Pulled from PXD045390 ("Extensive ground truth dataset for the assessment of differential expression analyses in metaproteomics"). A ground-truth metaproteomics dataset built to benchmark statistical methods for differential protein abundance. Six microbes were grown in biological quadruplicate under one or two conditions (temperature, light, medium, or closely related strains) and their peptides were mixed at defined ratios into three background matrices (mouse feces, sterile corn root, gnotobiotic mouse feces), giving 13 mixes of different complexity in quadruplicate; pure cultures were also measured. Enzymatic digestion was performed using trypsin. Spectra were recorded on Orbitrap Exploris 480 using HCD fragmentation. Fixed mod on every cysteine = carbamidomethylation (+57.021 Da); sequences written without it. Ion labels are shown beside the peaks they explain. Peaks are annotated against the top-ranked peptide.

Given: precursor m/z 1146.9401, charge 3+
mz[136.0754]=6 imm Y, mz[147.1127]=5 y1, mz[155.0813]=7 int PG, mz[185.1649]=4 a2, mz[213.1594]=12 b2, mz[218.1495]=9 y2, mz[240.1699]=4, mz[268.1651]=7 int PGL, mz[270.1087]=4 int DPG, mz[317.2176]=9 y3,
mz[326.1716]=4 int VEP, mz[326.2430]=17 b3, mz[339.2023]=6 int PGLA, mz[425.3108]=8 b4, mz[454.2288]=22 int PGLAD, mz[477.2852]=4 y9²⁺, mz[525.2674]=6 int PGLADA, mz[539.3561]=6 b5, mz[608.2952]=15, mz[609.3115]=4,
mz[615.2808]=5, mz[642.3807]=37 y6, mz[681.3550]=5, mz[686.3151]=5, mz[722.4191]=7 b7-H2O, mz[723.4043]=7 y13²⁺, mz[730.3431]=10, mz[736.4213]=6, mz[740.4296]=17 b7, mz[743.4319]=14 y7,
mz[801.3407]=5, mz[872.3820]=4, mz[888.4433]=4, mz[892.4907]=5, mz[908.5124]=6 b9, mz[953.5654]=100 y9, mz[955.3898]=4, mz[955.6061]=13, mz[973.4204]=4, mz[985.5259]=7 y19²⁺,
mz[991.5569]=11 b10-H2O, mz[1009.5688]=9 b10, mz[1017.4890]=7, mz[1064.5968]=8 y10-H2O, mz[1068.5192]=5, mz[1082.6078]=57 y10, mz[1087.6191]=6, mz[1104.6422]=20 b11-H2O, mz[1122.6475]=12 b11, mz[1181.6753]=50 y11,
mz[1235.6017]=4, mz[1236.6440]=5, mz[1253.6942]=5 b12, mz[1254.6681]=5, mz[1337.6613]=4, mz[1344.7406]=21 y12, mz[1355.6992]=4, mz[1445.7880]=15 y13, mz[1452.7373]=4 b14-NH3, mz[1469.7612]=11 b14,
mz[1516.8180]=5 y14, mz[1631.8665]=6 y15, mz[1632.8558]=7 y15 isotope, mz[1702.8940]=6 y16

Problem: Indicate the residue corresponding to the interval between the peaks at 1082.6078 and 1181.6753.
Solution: Between the peaks lies a gap of 99.0675, matching valine (V), for which the residue mass is 99.0684.

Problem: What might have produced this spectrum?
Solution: VILVNSNPATIMTDPGLADATYVEPITPEVVAK, 0.99

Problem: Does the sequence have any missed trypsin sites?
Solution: Missed sites: 0.

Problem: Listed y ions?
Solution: y1, y2, y3, y6, y7, y9, y10, y11, y12, y13, y14, y15, y16 and y19.